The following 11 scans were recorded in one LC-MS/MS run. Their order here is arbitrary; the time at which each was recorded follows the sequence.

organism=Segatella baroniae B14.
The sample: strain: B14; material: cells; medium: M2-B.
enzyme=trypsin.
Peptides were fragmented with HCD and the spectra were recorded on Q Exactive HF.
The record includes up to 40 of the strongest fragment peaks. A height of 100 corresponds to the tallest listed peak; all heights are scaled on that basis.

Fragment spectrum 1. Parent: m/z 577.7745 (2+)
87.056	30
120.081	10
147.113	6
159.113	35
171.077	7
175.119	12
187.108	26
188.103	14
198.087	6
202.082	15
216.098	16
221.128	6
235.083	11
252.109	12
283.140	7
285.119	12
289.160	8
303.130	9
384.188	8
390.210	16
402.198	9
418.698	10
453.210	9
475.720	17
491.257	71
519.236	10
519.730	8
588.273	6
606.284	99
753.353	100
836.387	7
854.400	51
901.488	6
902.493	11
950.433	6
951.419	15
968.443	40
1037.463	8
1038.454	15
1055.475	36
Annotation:
87.056 immonium N
120.081 immonium F
159.113 a(2)
175.119 y(1)
187.108 b(2)
188.103 internal NT-CO
198.087 internal NT-H2O
202.082 internal SN
216.098 internal NT
283.140 b(3)-H2O
285.119 internal SNT-H2O
289.160 y(2)
303.130 internal SNT
384.188 b(4)-H2O
390.210 y(3)
402.198 b(4)
418.698 y(7)-H2O²⁺
475.720 y(8)-H2O²⁺
491.257 y(4)
519.236 y(9)-H2O²⁺
519.730 y(9)-NH3²⁺
588.273 y(5)-H2O
606.284 y(5)
753.353 y(6)
836.387 y(7)-H2O
854.400 y(7)
950.433 y(8)-H2O
951.419 y(8)-NH3
968.443 y(8)
1037.463 y(9)-H2O
1038.454 y(9)-NH3
1055.475 y(9)
Peptide call: VSNTFDTTNR - near certain
Eluted at 32.7 min

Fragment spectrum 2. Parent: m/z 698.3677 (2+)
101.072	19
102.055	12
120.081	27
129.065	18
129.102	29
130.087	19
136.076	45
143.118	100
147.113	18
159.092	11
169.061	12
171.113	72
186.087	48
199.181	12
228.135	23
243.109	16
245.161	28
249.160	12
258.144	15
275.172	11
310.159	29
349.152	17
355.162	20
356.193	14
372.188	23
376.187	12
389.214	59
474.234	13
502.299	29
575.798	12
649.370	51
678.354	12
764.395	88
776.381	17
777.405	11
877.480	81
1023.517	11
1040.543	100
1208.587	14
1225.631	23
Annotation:
101.072 immonium Q
120.081 immonium F
129.102 y(1)-H2O
130.087 y(1)-NH3
136.076 immonium Y
143.118 a(2)
147.113 y(1)
171.113 b(2)
186.087 internal GQ
228.135 b(3)
243.109 internal NQ
258.144 y(2)-NH3
275.172 y(2)
349.152 internal GQY
356.193 b(4)
372.188 y(3)-NH3
376.187 internal LDF
389.214 y(3)
502.299 y(4)
575.798 y(9)-H2O²⁺
649.370 y(5)
764.395 y(6)
877.480 y(7)
1023.517 y(8)-NH3
1040.543 y(8)
1208.587 y(10)-NH3
1225.631 y(10)
Peptide call: GLGQYLDFLNQK - near certain
Eluted at 78.0 min

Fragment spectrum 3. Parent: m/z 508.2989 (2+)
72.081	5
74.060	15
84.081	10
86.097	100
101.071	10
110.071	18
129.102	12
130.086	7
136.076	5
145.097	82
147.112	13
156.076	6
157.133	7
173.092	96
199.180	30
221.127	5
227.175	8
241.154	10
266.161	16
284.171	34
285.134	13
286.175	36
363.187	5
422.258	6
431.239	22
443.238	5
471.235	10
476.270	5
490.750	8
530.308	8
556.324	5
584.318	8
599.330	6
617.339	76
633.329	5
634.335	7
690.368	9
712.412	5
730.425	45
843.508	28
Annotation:
72.081 immonium V
74.060 a(1)
84.081 immonium K-NH3
86.097 immonium L/I
110.071 immonium H
129.102 y(1)-H2O
130.086 y(1)-NH3
145.097 a(2)
147.112 y(1)
173.092 b(2)
199.180 internal LI-CO
227.175 internal LI
266.161 y(2)-H2O
284.171 y(2)
285.134 internal FH
286.175 b(3)
422.258 y(7)²⁺
431.239 y(3)
471.235 internal SVFH
530.308 y(4)
599.330 y(5)-H2O
617.339 y(5)
712.412 y(6)-H2O
730.425 y(6)
843.508 y(7)
Peptide call: TALISVFHK - near certain
Eluted at 55.6 min

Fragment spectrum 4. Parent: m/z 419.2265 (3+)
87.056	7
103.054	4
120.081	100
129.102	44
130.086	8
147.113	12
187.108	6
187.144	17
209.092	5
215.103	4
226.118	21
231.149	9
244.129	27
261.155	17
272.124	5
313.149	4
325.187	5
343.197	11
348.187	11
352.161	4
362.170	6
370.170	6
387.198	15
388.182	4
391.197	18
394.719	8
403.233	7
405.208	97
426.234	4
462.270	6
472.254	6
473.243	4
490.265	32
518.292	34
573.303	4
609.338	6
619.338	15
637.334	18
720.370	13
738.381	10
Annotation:
87.056 immonium N
120.081 immonium F
129.102 y(1)-H2O
130.086 y(1)-NH3
147.113 y(1)
187.108 internal DV-CO
215.103 internal DV
226.118 b(2)-H2O
244.129 b(2)
261.155 y(2)
325.187 b(3)-H2O
343.197 b(3)
348.187 y(3)
362.170 internal DVF
387.198 y(4)-H2O
388.182 y(4)-NH3
405.208 y(4)
426.234 b(7)²⁺
462.270 a(4)
472.254 b(4)-H2O
473.243 b(4)-NH3
490.265 b(4)
518.292 y(5)
609.338 a(5)
619.338 y(6)
637.334 b(5)
720.370 b(6)-H2O
738.381 b(6)
Peptide call: KDVFFTIGSNK - near certain
Eluted at 55.9 min

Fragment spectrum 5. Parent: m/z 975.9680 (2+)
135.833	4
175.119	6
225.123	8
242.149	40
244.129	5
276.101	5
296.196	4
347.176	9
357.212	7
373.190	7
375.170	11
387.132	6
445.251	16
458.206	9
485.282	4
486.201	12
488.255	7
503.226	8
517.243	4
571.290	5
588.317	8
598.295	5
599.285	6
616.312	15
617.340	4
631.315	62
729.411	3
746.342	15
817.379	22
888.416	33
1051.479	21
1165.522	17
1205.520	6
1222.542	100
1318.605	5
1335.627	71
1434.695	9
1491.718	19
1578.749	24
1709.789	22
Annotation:
175.119 y(1)
225.123 b(2)-NH3
242.149 b(2)
244.129 internal SGV
276.101 internal MSG
357.212 internal SGVI
373.190 b(3)
375.170 internal MSGV
445.251 y(4)
517.243 b(5)
588.317 a(6)
598.295 b(6)-H2O
599.285 b(6)-NH3
616.312 b(6)
631.315 y(6)
746.342 y(7)
817.379 y(8)
888.416 y(9)
1051.479 y(10)
1165.522 y(11)
1205.520 y(12)-NH3
1222.542 y(12)
1318.605 y(13)-NH3
1335.627 y(13)
1434.695 y(14)
1491.718 y(15)
1578.749 y(16)
1709.789 y(17)
Peptide call: IQMSGVIGNYAADGEGNVR - near certain
Eluted at 61.0 min

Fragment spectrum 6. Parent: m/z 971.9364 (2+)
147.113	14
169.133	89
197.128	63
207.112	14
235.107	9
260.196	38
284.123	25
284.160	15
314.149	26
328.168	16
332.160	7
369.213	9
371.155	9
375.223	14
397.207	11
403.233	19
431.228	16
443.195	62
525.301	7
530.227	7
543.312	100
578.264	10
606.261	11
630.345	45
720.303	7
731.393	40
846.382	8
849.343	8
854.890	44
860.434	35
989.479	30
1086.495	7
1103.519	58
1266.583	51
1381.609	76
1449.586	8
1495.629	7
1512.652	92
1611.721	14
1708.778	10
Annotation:
147.113 y(1)
169.133 internal PV-CO
197.128 internal PV
207.112 a(2)
235.107 b(2)
260.196 y(2)
284.123 internal PAD
284.160 internal SPV
314.149 b(3)-H2O
328.168 internal PVM
332.160 b(3)
371.155 internal SPAD
375.223 y(3)
397.207 internal PADI
403.233 a(4)
431.228 b(4)
443.195 internal PVMD
525.301 y(5)-H2O
543.312 y(5)
606.261 internal PVMDY
630.345 y(6)
720.303 internal PVMDYN
731.393 y(7)
846.382 y(15)-NH3²⁺
854.890 y(15)²⁺
860.434 y(8)
989.479 y(9)
1086.495 y(10)-NH3
1103.519 y(10)
1266.583 y(11)
1381.609 y(12)
1495.629 y(13)-NH3
1512.652 y(13)
1611.721 y(14)
1708.778 y(15)
Peptide call: FSPVMDYNEETSPADIK - near certain
Eluted at 61.0 min

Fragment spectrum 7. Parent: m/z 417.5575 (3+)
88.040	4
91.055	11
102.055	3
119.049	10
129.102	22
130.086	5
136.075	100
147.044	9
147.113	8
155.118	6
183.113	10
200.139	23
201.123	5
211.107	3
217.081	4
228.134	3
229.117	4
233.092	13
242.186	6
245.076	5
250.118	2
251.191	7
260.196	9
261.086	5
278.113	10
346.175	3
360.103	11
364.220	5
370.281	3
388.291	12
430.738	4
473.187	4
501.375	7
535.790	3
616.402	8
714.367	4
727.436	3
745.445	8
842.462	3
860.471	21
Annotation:
88.040 immonium D
102.055 immonium E
129.102 y(1)-H2O
130.086 y(1)-NH3
136.075 immonium Y
147.113 y(1)
200.139 internal NI-CO
201.123 internal ID-CO
217.081 internal DE-CO
228.134 internal NI
229.117 internal ID
242.186 y(2)-H2O
245.076 internal DE
250.118 a(2)
251.191 y(4)²⁺
260.196 y(2)
261.086 b(2)-NH3
278.113 b(2)
360.103 internal DED
364.220 y(6)-H2O²⁺
370.281 y(3)-H2O
388.291 y(3)
430.738 y(7)²⁺
473.187 internal IDED
501.375 y(4)
535.790 y(9)-NH3²⁺
616.402 y(5)
727.436 y(6)-H2O
745.445 y(6)
842.462 y(7)-H2O
860.471 y(7)
Peptide call: YNIDEDIKLK - near certain
Eluted at 52.8 min

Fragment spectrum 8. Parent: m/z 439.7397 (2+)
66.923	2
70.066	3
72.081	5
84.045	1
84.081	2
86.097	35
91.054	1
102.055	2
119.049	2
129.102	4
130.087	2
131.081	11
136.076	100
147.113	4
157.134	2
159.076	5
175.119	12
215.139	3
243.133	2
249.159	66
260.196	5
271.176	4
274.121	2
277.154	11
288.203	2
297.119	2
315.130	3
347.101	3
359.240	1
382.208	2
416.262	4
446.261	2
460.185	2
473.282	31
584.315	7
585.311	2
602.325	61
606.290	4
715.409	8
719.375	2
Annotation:
84.045 immonium E-H2O
86.097 immonium L/I
102.055 immonium E
136.076 immonium Y
175.119 y(1)
215.139 internal LE-CO
243.133 internal LE
249.159 a(2)
271.176 y(2)-NH3
277.154 b(2)
288.203 y(2)
315.130 internal EGGA
359.240 y(3)
416.262 y(4)
473.282 y(5)
584.315 y(6)-H2O
602.325 y(6)
715.409 y(7)
Peptide call: YLEGGAIR - near certain
Eluted at 39.6 min

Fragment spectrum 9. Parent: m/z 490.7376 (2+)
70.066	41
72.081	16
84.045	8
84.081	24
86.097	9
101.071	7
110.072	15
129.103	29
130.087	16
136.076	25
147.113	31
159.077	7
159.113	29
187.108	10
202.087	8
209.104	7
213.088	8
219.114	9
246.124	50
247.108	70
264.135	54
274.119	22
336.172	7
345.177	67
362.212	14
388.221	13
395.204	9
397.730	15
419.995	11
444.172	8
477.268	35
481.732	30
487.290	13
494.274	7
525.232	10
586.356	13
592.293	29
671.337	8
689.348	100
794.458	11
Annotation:
70.066 immonium P
72.081 immonium V
84.045 immonium Q-NH3
84.081 immonium K-NH3
101.071 a(1)
129.103 y(1)-H2O
130.087 y(1)-NH3
136.076 immonium Y
147.113 y(1)
187.108 y(4)-NH3²⁺
213.088 internal PD
264.135 a(2)
274.119 b(2)-H2O
336.172 y(7)-H2O²⁺
345.177 y(7)²⁺
444.172 internal PDSGS
477.268 y(5)
481.732 precursor-H2O²⁺
592.293 y(6)
671.337 y(7)-H2O
689.348 y(7)
Peptide call: QYPDSGSVK - near certain
Eluted at 29.1 min

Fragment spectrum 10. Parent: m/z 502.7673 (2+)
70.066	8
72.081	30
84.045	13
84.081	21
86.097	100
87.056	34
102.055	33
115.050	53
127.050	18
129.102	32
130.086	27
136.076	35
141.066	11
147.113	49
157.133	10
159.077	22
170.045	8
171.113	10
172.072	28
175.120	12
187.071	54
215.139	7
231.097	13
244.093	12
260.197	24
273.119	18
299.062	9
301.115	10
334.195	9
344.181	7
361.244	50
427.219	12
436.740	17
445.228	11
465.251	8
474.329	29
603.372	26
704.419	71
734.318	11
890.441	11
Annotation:
84.045 immonium E-H2O
84.081 immonium K-NH3
86.097 immonium L/I
87.056 a(2)
102.055 immonium E
115.050 b(2)
129.102 y(1)-H2O
130.086 y(1)-NH3
147.113 y(1)
159.077 internal GE-CO
172.072 b(3)
187.071 internal GE
215.139 internal IT
231.097 internal ET
244.093 internal GGE
260.197 y(2)
273.119 a(4)
301.115 b(4)
344.181 internal TEI
361.244 y(3)
436.740 y(8)-H2O²⁺
445.228 internal TEIT
465.251 y(9)-H2O²⁺
474.329 y(4)
603.372 y(5)
704.419 y(6)
Peptide call: GGGETEITLK - near certain
Eluted at 41.4 min

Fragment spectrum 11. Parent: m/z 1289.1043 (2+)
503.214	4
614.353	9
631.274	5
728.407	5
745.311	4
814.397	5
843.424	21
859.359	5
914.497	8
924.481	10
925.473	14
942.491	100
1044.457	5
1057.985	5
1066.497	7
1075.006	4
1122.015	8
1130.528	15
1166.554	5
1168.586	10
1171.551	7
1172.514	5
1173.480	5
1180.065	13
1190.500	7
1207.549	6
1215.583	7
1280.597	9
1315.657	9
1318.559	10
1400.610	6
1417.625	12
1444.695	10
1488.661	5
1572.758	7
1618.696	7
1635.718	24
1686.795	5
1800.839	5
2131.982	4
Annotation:
503.214 internal PEFE
614.353 b(5)
631.274 internal PEFEQ
843.424 b(7)
914.497 a(8)
924.481 b(8)-H2O
925.473 b(8)-NH3
942.491 b(8)
1057.985 b(18)-NH3²⁺
1066.497 b(18)²⁺
1122.015 b(19)-NH3²⁺
1130.528 b(19)²⁺
1168.586 b(10)
1171.551 b(20)-NH3²⁺
1180.065 b(20)²⁺
1215.583 b(21)²⁺
1280.597 precursor-NH3²⁺
1315.657 b(11)
1444.695 b(12)
1572.758 b(13)
1618.696 y(14)-NH3
1635.718 y(14)
1686.795 b(14)
1800.839 b(15)
2131.982 b(18)
Peptide call: KKEEVNDVPEFEQNNTTEQVAE - near certain
Eluted at 50.2 min